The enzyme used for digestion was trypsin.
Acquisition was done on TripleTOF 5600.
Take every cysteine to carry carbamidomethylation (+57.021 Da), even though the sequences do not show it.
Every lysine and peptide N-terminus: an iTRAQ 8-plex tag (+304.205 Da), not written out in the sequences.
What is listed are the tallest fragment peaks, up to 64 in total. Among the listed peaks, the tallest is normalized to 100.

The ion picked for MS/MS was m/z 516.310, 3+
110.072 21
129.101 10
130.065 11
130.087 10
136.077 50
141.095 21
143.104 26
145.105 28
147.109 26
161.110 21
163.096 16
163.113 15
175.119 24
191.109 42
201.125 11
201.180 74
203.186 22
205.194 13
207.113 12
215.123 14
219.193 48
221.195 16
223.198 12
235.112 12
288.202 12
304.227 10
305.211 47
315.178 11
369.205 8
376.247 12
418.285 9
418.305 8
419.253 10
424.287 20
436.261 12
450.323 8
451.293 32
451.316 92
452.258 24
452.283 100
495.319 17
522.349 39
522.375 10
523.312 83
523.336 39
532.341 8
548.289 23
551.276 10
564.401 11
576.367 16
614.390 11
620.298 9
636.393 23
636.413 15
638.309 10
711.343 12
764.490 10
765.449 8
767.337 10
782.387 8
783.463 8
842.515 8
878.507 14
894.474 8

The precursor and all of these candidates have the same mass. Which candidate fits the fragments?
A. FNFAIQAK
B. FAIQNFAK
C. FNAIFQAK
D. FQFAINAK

(B)

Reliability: near certain, 99%
Matched peaks:
451.316	y1 +K
522.349	y2 +A
783.463	y4 +NF
452.283	b1 +F
523.312	b2 +A
636.393	b3 +I
878.507	b5 +QN
765.449	y4-H2O
424.287	a1
495.319	a2
305.211	whole tag